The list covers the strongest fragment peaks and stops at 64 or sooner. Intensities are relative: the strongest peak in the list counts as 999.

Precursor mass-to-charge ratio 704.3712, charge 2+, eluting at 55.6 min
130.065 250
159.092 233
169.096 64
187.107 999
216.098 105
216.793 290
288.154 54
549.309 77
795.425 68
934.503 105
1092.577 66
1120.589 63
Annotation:
187.107 y2 +PA
288.154 y3 +T
549.309 b5
934.503 b9
1120.589 b10 +W
169.096 y2-H2O
216.098 internal TN
159.092 imm. W
Leading candidate: LLHGQVATNWTPA
Estimated probability: 90%
Mass error: -2.0 ppm
Source protein: PTS system mannose-specific EIIAB component (IGS65_009095, A0AAX1K2V9)
Protein positions: 179-191
Protein's organism: Streptococcus mutans

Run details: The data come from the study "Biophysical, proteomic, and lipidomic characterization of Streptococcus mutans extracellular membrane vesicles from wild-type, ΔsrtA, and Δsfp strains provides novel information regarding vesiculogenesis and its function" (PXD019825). Origin (species): Streptococcus mutans serotype C. Experimental condition: material: cytoplasmic membrane; medium: Terleckyj defined medium; genotype: sfp deletion. The digesting enzyme was trypsin. The mass spectrometer used for acquisition was Q Exactive HF.